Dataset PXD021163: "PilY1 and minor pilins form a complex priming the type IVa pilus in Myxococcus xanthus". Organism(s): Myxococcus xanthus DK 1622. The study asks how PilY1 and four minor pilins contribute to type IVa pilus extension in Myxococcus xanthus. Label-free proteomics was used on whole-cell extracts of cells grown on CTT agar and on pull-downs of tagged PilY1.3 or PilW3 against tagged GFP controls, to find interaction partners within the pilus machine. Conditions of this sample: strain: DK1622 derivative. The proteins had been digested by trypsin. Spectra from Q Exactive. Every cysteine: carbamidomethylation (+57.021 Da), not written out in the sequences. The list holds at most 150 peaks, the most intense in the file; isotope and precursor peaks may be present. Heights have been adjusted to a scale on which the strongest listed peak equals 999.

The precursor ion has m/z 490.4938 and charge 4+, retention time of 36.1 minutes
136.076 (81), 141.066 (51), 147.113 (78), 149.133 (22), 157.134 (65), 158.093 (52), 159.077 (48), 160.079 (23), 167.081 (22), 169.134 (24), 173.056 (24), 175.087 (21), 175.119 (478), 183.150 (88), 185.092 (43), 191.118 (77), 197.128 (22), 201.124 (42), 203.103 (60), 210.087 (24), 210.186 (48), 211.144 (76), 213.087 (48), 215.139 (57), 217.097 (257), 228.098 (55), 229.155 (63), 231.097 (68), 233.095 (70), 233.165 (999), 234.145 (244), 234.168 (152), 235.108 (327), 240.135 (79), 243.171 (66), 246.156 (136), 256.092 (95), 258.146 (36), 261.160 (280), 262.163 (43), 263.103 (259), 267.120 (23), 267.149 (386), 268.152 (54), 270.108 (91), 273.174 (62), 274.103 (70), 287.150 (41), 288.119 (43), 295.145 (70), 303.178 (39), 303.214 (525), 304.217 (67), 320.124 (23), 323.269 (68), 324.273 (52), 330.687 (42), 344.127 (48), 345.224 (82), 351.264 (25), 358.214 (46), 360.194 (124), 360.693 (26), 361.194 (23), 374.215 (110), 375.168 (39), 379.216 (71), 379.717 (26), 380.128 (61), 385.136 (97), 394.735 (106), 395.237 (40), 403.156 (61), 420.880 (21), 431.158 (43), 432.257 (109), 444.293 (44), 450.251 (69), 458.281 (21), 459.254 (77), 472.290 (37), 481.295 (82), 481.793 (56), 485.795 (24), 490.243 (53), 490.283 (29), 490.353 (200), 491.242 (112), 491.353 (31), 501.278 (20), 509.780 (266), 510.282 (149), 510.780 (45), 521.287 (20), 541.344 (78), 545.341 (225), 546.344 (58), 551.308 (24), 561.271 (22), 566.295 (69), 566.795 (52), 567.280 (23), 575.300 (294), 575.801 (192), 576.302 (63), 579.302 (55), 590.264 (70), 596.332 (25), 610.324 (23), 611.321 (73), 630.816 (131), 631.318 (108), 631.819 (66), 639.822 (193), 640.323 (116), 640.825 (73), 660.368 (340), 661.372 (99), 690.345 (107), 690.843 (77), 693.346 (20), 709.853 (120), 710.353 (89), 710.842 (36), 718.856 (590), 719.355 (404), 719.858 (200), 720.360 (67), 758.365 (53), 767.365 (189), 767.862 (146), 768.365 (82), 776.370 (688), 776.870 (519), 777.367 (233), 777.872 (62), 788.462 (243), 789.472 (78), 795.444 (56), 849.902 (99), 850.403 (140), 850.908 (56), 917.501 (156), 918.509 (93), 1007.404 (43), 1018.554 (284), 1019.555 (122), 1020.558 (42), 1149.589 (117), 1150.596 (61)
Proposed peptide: LFFDGTEMTEKDLEKR
Certainty: 0.99
Modifications: none
Precursor mass error: +0.3 ppm
Intensity explained: 75%
Cleavages seen: 14 of 15
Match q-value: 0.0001
Species: Myxococcus xanthus
Precursor neutral mass: 1957.946 Da
Order not fixed by the main ion series: L1-F2
Fragment annotation: 175.119: y(1), 303.214: y(2), 432.257: y(3), 545.341: y(4), 273.174: y(4) 2+, 660.368: y(5), 330.687: y(5) 2+, 788.462: y(6), 394.735: y(6) 2+, 917.501: y(7), 459.254: y(7) 2+, 1018.554: y(8), 509.780: y(8) 2+, 1149.589: y(9), 575.300: y(9) 2+, 639.822: y(10) 2+, 690.345: y(11) 2+, 718.856: y(12) 2+, 776.370: y(13) 2+, 849.902: y(14) 2+, 261.160: b(2), 158.093: y(1)-NH3, 450.251: y(7)-H2O 2+, 566.295: y(9)-H2O 2+, 630.816: y(10)-H2O 2+, 709.853: y(12)-H2O 2+, 767.365: y(13)-H2O 2+, 233.165: a(2), 141.066: internal GT-H2O, 159.077: internal GT, 173.056: internal DG, 203.103: internal TE-CO, 213.087: internal TE-H2O, 231.097: internal TE, 233.095: internal MT, 235.108: internal FD-CO, 240.135: internal EK-H2O, 256.092: internal DGT-H2O, 258.146: internal EK, 263.103: internal FD, 267.149: internal FF-CO, 270.108: internal GTE-H2O, 274.103: internal DGT, 288.119: internal GTE, 295.145: internal FF, 320.124: internal FDG, 234.168: a(2) iso1, 262.163: b(2) iso1, 268.152: internal FF-CO iso1, 304.217: y(2) iso1, 395.237: y(6) 2+ iso1, 510.282: y(8) 2+ iso1, 510.780: y(8) 2+ iso2, 546.344: y(4) iso1, 566.795: y(9)-H2O 2+ iso1, 575.801: y(9) 2+ iso1, 576.302: y(9) 2+ iso2, 631.318: y(10)-H2O 2+ iso1, 631.819: y(10)-H2O 2+ iso2, 640.323: y(10) 2+ iso1, 640.825: y(10) 2+ iso2, 661.372: y(5) iso1, 690.843: y(11) 2+ iso1, 710.353: y(12)-H2O 2+ iso1, 719.355: y(12) 2+ iso1, 719.858: y(12) 2+ iso2, 720.360: y(12) 2+ iso3, 767.862: y(13)-H2O 2+ iso1, 768.365: y(13)-H2O 2+ iso2, 776.870: y(13) 2+ iso1, 777.367: y(13) 2+ iso2, 777.872: y(13) 2+ iso3, 789.472: y(6) iso1, 850.403: y(14) 2+ iso1, 850.908: y(14) 2+ iso2, 918.509: y(7) iso1, 1019.555: y(8) iso1, 1020.558: y(8) iso2, 1150.596: y(9) iso1